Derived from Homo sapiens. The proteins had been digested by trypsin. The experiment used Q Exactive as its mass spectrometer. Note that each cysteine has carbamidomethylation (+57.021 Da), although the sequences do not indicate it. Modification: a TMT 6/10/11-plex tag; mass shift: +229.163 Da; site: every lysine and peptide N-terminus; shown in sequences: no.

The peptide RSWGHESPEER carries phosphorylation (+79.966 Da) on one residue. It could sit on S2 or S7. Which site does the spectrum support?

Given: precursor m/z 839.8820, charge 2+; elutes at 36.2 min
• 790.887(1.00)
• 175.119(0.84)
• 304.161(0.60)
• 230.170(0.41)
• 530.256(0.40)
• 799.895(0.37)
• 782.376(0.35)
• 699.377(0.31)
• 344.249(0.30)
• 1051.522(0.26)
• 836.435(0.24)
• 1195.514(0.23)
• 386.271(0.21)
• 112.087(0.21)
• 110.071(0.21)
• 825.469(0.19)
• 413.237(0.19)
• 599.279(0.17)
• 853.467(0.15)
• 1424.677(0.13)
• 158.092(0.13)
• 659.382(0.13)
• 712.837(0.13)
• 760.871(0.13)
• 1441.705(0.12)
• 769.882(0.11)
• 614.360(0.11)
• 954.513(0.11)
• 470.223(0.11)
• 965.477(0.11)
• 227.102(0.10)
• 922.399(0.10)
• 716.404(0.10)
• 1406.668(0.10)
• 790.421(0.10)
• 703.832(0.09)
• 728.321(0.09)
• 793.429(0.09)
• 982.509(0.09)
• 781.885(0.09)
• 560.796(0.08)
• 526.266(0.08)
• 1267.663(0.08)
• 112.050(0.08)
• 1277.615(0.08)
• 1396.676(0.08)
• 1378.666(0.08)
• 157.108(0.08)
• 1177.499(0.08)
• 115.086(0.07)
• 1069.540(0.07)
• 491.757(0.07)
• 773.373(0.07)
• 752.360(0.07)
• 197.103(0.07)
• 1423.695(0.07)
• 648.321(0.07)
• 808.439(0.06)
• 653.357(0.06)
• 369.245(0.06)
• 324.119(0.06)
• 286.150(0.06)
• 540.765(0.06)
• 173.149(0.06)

What is seen for b3 at 659.382, b4 at 716.404 and b5 at 853.467 fits S7 and does not fit S2. Modified at S7: RSWGHES[Phospho]PEER.

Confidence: 0.99
Interpreted peaks: {"precursor-H3PO4(2+)": 790.887, "y1": 175.119, "y2": 304.161, "intact tag": 230.170, "y4": 530.256, "b4-NH3": 699.377, "b7-H3PO4": 1051.522, "b5-NH3": 836.435, "y10-H3PO4": 1195.514, "b1": 386.271, "Imm-R-NH3": 112.087, "Imm-H": 110.071, "a5": 825.469, "y5-H3PO4": 599.279, "b5": 853.467, "y1-NH3": 158.092, "b3": 659.382, "a6": 954.513, "b6-NH3": 965.477, "PE internal": 227.102, "y8-H3PO4": 922.399, "b4": 716.404, "b10-H3PO4": 1406.668, "b10-H3PO4(2+)": 703.832, "y6-H3PO4": 728.321, "b6": 982.509, "b7-H3PO4(2+)": 526.266, "b9-H3PO4": 1277.615, "y1-H2O": 157.108, "b6(2+)": 491.757, "y2-H2O": 286.150}